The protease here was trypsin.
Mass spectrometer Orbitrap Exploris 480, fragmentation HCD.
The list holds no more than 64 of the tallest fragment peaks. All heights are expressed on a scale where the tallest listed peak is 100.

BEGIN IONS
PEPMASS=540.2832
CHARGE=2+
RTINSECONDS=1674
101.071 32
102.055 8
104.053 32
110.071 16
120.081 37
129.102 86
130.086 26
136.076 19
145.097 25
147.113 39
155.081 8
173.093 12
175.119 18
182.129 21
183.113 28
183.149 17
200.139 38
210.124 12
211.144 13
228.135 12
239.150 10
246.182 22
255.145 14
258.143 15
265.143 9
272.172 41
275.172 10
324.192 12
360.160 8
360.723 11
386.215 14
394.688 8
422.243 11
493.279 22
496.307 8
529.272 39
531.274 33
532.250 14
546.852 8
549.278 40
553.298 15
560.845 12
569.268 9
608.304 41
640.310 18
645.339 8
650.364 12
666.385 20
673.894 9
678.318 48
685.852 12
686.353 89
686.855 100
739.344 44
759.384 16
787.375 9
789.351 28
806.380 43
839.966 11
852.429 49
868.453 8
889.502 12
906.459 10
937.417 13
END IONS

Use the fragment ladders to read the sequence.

Precursor neutral mass is 1078.552 Da (m/z 540.2832, charge state 2+).

Reading from the C-terminal end, the y series starts at water plus a proton (19.018):
y1 147.113: +128.095 = K
y2 275.172: +128.059 = Q
y3 422.243: +147.071 = F
y4 493.279: +71.036 = A
y5 608.304: +115.025 = D
y6 739.344: +131.040 = M
y7 852.429: +113.085 = L/I
Last y ion to whole peptide (MH+): 227.13 = perhaps A + R, or L/I + N, or Q + V (order unknown)

That gives <227.13>LMDAFQK; these steps do not settle the rest. Any L could be I.

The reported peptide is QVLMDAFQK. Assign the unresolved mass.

227.13 Da is QV, whose residues add up to 227.127.
Whole peptide: calculated 1078.548 Da, measured 1078.552.

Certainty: 99%
Explained peaks: 101.071 is a1, 104.053 is imm M, 120.081 is imm F, 129.102 is y1-18, 130.086 is y1-17, 147.113 is y1, 200.139 is a2, 210.124 is b2-18, 228.135 is b2, 258.143 is y2-17, 275.172 is y2, 324.192 is b3-17, 360.160 is internal-LMD, 422.243 is y3, 493.279 is y4, 531.274 is p-18^2+, 608.304 is y5, 640.310 is b6-18, 739.344 is y6, 787.375 is b7-18, 852.429 is y7
Probably co-isolated: QALKELMQEYNPR (3+), giving 175.119 is y1, 272.172 is y2, 386.215 is y3, 549.278 is y4, 678.318 is y5, 806.380 is y6, 937.417 is y7